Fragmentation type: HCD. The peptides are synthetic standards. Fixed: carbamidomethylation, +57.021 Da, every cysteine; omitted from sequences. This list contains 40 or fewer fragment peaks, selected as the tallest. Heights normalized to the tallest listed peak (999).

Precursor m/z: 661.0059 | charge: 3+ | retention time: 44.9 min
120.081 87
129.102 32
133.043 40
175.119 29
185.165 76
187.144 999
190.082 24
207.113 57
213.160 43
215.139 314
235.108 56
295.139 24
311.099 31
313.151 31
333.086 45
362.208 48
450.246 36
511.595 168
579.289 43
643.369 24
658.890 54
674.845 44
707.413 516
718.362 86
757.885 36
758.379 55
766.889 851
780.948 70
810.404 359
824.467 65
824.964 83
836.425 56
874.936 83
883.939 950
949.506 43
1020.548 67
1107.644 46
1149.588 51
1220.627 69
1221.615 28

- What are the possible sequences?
  TIFSPSQAEALEKEFQR (99%)

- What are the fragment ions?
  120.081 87 imm F
129.102 32 unassigned
133.043 40 unassigned
175.119 29 y1
185.165 76 unassigned
187.144 999 a2
190.082 24 unassigned
207.113 57 internal FS-CO
213.160 43 unassigned
215.139 314 b2
235.108 56 internal FS
295.139 24 internal PSQ-H2O
311.099 31 unassigned
313.151 31 internal PSQ
333.086 45 unassigned
362.208 48 b3
450.246 36 y3
511.595 168 unassigned
579.289 43 y4
643.369 24 unassigned
658.890 54 unassigned
674.845 44 y11++
707.413 516 unassigned
718.362 86 y12++
757.885 36 unassigned
758.379 55 y13-NH3++
766.889 851 y13++
780.948 70 unassigned
810.404 359 y14++
824.467 65 unassigned
824.964 83 unassigned
836.425 56 y6
874.936 83 y15-H2O++
883.939 950 y15++
949.506 43 y7
1020.548 67 y8
1107.644 46 unassigned
1149.588 51 y9
1220.627 69 y10
1221.615 28 unassigned

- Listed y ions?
  y1, y3, y4, y6, y7, y8, y9, y10, y11, y12, y13, y14 and y15.

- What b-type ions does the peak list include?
  b2 and b3.

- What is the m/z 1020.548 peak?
  The ion at m/z 1020.548 is y8, corresponding to the last 8 residues (ALEKEFQR), charge 1+.

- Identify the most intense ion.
  At m/z 187.144 the ion is a2, which denotes the first 2 residues (TI), charge 1+, minus CO.